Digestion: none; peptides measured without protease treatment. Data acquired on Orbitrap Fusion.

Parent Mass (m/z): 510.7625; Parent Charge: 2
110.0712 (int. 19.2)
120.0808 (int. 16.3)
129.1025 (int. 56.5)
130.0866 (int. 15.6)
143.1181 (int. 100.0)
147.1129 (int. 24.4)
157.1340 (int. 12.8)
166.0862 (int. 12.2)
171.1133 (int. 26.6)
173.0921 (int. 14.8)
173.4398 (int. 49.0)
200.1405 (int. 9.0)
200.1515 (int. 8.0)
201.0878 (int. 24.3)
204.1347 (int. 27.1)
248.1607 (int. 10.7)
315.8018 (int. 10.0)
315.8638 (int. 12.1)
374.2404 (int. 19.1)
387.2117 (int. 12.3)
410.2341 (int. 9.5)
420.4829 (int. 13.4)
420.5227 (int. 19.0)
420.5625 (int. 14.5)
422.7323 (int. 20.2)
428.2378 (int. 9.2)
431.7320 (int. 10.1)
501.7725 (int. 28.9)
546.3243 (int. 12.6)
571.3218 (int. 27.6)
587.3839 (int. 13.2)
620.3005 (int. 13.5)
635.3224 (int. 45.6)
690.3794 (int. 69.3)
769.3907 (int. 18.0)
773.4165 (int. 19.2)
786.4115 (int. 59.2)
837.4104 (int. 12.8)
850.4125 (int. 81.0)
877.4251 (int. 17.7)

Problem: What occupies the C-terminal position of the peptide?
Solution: It is lysine (K).

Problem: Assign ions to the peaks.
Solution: 129.1025 = y1-H2O+, 130.0866 = y1-NH3+, 143.1181 = a2+, 147.1129 = y1+, 171.1133 = b2+, 204.1347 = y2+, 374.2404 = y4+, 571.3218 = y6-CH4SO+, 635.3224 = y6+, 786.4115 = y8-CH4SO+, 850.4125 = y8+

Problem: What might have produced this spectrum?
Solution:
#1 AVSQNM(ox)GIGK - 0.99

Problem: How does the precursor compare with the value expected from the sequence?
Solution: By calculation the m/z is 510.7608, which means an error of +3.4 ppm.

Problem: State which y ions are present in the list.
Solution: y1, y2, y4, y6 and y8.

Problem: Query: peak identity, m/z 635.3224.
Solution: The peak at m/z 635.3224 is y6+: the last 6 residues (NMGIGK), charge 1+.